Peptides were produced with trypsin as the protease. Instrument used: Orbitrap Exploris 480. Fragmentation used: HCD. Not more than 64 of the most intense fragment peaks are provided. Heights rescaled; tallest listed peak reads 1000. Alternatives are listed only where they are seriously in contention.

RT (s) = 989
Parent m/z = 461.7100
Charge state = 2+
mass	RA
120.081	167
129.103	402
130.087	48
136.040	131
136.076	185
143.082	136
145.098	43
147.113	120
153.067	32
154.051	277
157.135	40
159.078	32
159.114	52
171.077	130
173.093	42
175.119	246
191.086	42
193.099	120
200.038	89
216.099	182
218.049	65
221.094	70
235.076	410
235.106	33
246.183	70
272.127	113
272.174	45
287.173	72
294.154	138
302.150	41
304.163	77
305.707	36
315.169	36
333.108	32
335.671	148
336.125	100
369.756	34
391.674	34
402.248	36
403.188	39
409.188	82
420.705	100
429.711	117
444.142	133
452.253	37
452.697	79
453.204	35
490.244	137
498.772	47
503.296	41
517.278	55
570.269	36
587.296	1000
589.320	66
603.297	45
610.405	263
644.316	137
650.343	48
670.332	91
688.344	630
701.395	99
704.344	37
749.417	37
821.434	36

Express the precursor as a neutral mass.
921.405 Da, from (m/z − 1.00728) × 2.

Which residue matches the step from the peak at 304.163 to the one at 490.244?
A difference of 186.081 is observed; it matches tryptophan (W), residue mass 186.079.

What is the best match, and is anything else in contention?
SM(+15.99)TPWER
How sure: high, 99%
Not ruled out: none found

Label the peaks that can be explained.
b2-CH4SO = 171.077, y1 = 175.119, b2 = 235.076, b3-CH4SO = 272.127, y4^2 = 294.154, y2 = 304.163, y5-H2O^2 = 335.671, b3 = 336.125, y6-H2O^2 = 409.188, parent-CH4SO^2 = 429.711, y3 = 490.244, y4-NH3 = 570.269, y4 = 587.296, y5-H2O = 670.332, y5 = 688.344

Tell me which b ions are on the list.
b2 and b3.

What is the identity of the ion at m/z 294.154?
m/z 294.154 is assigned as y4^2, that is, the last 4 residues (PWER), charge 2+.

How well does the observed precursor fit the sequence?
The computed m/z is 461.7080; the error is therefore +4.3 ppm.